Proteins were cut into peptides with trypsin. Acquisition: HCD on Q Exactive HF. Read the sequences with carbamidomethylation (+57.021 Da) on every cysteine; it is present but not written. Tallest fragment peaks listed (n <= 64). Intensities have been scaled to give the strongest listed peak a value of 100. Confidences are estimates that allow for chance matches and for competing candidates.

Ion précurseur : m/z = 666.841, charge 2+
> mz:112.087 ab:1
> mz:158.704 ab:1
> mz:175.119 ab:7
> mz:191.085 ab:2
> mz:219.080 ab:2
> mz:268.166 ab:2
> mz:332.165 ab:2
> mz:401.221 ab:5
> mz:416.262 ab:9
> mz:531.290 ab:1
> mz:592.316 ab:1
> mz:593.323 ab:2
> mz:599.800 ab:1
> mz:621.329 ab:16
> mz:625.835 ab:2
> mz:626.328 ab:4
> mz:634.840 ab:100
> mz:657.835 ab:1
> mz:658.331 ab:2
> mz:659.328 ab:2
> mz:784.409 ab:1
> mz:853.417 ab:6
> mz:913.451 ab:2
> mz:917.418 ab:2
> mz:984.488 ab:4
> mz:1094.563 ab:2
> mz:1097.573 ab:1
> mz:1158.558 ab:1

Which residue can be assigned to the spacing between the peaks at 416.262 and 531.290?
A gap of 115.028 fits aspartate (D), residue mass 115.027.

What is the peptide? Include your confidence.
M(+15.99)ALAENRDLQR 99%

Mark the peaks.
634.840 (prec-64^2), 416.262 (y3), 175.119 (y1), 853.417 (b8-64), 401.221 (y6^2), 984.488 (y8-17), 1094.563 (b10-64), 913.451 (y7-17), 268.166 (b3-64), 917.418 (b8), 332.165 (b3), 191.085 (a2), 593.323 (y10^2), 219.080 (b2), 658.331 (prec-17^2), 1097.573 (y9-17), 657.835 (prec-18^2), 784.409 (y6-17), 112.087 (imm. R-17), 531.290 (y4), 1158.558 (b10)

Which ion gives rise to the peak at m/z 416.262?
It is y3 at m/z 416.262: the last 3 residues (LQR), charge 1+.